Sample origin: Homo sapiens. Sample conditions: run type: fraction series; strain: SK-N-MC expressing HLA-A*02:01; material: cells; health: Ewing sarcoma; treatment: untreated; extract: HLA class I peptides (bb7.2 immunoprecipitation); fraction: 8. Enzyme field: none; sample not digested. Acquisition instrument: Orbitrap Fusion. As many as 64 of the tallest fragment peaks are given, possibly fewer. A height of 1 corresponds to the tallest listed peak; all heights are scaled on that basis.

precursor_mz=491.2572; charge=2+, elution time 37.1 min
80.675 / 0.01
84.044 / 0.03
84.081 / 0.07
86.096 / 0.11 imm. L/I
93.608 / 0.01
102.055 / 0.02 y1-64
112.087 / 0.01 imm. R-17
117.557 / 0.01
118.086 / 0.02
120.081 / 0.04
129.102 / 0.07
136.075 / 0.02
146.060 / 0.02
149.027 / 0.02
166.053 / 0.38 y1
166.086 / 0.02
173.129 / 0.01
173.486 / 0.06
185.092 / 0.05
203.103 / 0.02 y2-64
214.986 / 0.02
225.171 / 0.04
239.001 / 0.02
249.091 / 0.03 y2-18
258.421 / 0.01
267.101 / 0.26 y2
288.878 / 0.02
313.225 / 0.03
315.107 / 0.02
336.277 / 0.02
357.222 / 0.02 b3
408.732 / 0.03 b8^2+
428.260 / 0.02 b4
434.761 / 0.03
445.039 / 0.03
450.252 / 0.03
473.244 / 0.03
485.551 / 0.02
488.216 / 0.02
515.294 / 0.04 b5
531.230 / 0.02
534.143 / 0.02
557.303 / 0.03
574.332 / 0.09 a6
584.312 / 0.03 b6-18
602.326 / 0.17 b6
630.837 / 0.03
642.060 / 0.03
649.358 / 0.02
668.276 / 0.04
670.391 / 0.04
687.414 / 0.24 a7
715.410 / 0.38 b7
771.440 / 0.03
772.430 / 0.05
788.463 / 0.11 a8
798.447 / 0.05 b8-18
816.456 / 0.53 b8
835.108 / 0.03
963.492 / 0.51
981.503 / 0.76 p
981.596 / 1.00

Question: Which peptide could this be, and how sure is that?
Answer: RLSASSLTM[+15.9949] (99%)

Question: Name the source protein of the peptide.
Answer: Heterogeneous nuclear ribonucleoprotein U (HNRNPU, Q00839), residues 305 to 313.